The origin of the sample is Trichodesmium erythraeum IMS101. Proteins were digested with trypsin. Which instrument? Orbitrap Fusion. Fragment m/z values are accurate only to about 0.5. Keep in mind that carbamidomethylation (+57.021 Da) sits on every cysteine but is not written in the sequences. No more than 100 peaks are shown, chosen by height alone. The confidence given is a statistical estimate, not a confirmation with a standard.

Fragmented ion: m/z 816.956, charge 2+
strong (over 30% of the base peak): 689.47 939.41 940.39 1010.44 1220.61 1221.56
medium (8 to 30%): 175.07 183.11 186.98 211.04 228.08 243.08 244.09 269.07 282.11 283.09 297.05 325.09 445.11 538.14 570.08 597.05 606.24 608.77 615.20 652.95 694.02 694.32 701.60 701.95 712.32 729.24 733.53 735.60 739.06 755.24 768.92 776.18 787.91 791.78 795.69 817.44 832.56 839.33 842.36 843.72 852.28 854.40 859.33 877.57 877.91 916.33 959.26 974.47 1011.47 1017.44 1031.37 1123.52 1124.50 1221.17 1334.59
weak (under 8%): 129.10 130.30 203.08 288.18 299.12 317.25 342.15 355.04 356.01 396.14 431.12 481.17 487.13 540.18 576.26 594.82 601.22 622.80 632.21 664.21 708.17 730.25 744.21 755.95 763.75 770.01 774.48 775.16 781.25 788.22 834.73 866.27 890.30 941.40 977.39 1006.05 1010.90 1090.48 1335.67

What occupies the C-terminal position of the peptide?
R (arginine).

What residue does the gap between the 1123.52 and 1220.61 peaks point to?
They sit 97.09 apart, and that matches proline (P) (residue mass 97.05).

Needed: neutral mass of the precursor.
It is 1631.897 Da, since (m/z − 1.00728) × 2 gives that value.

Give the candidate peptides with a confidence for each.
GAVANPLAPINPETLR (confidence 0.99)

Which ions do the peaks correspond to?
175.07: y1 | 288.18: y2 | 615.20: y5 | 729.24: y6 | 842.36: y7 | 939.41: y8 | 1010.44: y9 | 1123.52: y10 | 1220.61: y11 | 1334.59: y12 | 129.10: b2 | 228.08: b3 | 299.12: b4 | 694.32: b8 | 396.14: b5-NH3 | 606.24: b7-NH3 | 940.39: y8 M+1 | 1335.67: y12 M+1

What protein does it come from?
DUF3352 domain-containing protein (Tery_0595, Q118N5), residues 337 to 352.